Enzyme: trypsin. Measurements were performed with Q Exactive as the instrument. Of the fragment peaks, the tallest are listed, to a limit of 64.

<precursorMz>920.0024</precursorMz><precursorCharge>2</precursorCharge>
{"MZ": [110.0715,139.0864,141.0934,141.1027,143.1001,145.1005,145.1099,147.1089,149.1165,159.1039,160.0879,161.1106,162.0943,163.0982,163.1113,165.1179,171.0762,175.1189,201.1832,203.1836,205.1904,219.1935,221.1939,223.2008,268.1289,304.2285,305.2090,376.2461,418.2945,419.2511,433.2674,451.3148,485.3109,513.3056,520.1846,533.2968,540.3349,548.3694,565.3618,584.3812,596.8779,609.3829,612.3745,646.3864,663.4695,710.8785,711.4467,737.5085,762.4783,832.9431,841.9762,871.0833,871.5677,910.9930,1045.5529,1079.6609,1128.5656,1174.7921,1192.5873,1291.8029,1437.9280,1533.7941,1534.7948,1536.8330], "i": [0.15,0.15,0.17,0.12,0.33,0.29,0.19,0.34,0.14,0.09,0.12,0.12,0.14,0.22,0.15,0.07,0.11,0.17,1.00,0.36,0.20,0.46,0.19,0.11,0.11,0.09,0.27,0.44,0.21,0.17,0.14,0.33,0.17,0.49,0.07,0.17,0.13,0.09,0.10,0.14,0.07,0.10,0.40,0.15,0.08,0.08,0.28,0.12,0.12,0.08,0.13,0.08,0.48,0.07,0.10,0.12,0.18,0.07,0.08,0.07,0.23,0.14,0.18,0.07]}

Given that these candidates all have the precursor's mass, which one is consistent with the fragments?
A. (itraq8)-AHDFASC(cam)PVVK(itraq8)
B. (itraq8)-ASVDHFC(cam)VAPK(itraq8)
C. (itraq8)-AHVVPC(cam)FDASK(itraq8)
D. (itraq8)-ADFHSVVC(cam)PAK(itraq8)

Answer: C
b and y ions matched to peaks: 3 for A, 3 for B, 7 for C and 2 for D.

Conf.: 99%
Assigned peaks: 110.07 imm(H), 305.21 intact tag, 376.25 b(1)+, 451.31 y(1)+, 485.31 a(2)+, 513.31 b(2)+, 520.18 PC(cam)FD internal, 584.38 a(3)+, 609.38 y(3)+, 612.37 b(3)+, 711.45 b(4)+, 910.99 p-H2O++, 1128.57 y(7)+